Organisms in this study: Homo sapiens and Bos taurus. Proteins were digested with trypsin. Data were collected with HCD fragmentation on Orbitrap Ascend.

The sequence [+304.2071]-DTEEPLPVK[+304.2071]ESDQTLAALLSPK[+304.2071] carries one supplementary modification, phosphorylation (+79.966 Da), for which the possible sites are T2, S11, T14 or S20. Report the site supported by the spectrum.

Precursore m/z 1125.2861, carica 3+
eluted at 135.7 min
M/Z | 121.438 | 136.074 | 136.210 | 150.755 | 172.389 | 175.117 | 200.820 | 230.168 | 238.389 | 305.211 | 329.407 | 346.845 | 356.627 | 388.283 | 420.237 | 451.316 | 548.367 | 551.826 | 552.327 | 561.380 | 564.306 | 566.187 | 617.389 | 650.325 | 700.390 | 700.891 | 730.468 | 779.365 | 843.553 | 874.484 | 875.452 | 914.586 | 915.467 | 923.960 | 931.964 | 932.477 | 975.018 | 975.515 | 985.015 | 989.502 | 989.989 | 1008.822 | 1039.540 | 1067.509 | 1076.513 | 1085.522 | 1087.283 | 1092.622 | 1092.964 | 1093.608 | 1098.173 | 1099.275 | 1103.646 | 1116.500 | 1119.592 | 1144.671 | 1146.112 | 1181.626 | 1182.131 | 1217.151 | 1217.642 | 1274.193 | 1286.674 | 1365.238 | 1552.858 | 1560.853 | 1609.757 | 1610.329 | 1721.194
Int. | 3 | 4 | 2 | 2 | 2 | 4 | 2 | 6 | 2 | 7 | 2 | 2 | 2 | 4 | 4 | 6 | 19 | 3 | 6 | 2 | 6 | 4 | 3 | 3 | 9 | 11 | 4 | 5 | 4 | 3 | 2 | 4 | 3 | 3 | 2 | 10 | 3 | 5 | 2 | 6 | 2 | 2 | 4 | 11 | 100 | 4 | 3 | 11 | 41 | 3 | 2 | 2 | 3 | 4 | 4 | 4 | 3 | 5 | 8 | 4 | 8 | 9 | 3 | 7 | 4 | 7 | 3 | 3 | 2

On the basis of b15²⁺ at 1146.112, b16²⁺ at 1181.626 and b17²⁺ at 1217.151, the site that fits is S20, not T14. It is S20, and not S11, that fits b12²⁺ at 975.018, b16²⁺ at 1181.626 and b17²⁺ at 1217.151. Placement on S20 fits b4 at 779.365, b6 at 989.502 and b16²⁺ at 1181.626; placement on T2 does not. Position of the modification: S20. Written out: [+304.2071]-DTEEPLPVK[+304.2071]ESDQTLAALLS[+79.9663]PK[+304.2071].

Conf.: high, 90%
Peak annotations: 305.21 whole tag; 420.24 b1; 451.32 y1; 548.37 y2; 617.39 y3-H3PO4; 650.33 b3; 730.47 y4-H3PO4; 779.37 b4; 843.55 y5-H3PO4; 914.59 y6-H3PO4; 975.02 b12²⁺; 975.52 b12²⁺+i; 989.50 b6; 1092.62 precursor-H3PO4³⁺; 1092.96 precursor-H3PO4³⁺+i; 1119.59 precursor-NH3³⁺; 1146.11 b15²⁺; 1181.63 b16²⁺; 1182.13 b16²⁺+i; 1217.15 b17²⁺; 1217.64 b17²⁺+i